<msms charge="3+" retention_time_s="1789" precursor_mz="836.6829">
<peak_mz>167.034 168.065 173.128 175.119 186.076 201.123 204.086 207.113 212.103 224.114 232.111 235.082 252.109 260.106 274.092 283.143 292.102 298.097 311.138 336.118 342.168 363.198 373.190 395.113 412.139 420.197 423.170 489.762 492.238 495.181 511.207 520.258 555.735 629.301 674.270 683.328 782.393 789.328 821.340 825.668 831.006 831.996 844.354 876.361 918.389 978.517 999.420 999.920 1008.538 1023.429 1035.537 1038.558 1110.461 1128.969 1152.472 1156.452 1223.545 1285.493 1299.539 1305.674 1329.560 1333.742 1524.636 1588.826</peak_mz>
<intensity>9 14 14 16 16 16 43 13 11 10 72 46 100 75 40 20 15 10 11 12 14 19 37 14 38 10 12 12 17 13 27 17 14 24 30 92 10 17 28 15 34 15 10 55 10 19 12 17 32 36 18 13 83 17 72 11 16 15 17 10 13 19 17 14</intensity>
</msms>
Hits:
1. NHC[Carbamidomethyl]VYFYGDEISFSC[Carbamidomethyl]HETSR | secure
Mods: carbamidomethylation on C3 and carbamidomethylation on C15
Elemental formula: C108H150N30O36S2
Monoisotopic mass: 2507.0270 Da
Mass error: -0.1 ppm
Neutral mass: 2507.027 Da
Peak annotations: 173.128 is internal IS-CO | 175.119 is y(1) | 201.123 is internal IS | 224.114 is a(2) | 232.111 is internal C[Carbamidomethyl]V-CO | 235.082 is b(2)-NH3 | 252.109 is b(2) | 260.106 is internal C[Carbamidomethyl]V | 283.143 is internal YF-CO | 298.097 is internal HC[Carbamidomethyl] | 311.138 is internal YF | 336.118 is internal YGD | 363.198 is y(3) | 395.113 is b(3)-NH3 | 412.139 is b(3) | 423.170 is internal C[Carbamidomethyl]VY | 492.238 is y(4) | 511.207 is b(4) | 555.735 is y(9)^2 | 629.301 is y(5) | 674.270 is b(5) | 789.328 is y(6) | 821.340 is b(6) | 831.006 is parent-NH3^3 | 844.354 is y(14)^2 | 876.361 is y(7) | 999.420 is y(16)^2 | 999.920 is y(16)^2 isotope | 1023.429 is y(8) | 1110.461 is y(9) | 1128.969 is y(18)^2 | 1156.452 is b(9) | 1223.545 is y(10) | 1285.493 is b(10) | 1524.636 is y(13)

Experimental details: Experimental condition: material: plasma. Enzymatic digestion was performed using trypsin. Ions fragmented via HCD.